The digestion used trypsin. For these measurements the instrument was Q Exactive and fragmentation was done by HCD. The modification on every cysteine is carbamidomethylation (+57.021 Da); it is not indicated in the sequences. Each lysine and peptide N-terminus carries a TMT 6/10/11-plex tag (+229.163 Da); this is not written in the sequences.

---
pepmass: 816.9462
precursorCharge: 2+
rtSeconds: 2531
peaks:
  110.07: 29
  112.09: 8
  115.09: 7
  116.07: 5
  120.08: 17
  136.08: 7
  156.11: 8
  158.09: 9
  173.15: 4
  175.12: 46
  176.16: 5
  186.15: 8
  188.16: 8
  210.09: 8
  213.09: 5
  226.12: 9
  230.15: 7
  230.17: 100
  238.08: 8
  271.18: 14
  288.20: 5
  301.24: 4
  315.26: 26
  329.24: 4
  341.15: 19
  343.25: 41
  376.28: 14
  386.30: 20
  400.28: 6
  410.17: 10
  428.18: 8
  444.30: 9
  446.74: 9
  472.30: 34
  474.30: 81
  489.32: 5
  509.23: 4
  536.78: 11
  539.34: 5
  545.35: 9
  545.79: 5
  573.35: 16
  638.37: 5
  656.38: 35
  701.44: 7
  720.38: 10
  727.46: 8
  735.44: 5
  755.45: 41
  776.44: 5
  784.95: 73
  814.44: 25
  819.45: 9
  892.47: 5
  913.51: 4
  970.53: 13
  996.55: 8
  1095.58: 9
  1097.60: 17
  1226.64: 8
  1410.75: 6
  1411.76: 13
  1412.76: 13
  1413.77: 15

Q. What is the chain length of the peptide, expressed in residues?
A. Peptide length = 12 residues.

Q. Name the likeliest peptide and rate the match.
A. LETM[Oxidation]VPQDSVLR - 0.99

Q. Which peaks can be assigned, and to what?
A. 112.09 [imm(R-NH3)], 158.09 [y1-NH3], 175.12 [y1], 230.17 [whole tag], 271.18 [y2-NH3], 288.20 [y2], 315.26 [a1], 341.15 [int. PQD], 343.25 [b1], 428.18 [int. PQDS], 444.30 [a2], 472.30 [b2], 474.30 [y4], 545.35 [a3], 573.35 [b3], 656.38 [b4-CH4SO], 720.38 [b4], 755.45 [b5-CH4SO], 784.95 [p-CH4SO++], 814.44 [y7], 819.45 [b5], 913.51 [y8], 996.55 [y9-CH4SO], 1095.58 [b8-CH4SO], 1097.60 [y10-CH4SO], 1226.64 [y11-CH4SO]

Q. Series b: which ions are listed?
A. b1, b2, b3, b4 and b5.

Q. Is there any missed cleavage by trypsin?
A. Missed cleavages: none.

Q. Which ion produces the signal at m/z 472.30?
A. Ion b2 is the peak at m/z 472.30: the first 2 residues (LE), charge 1+.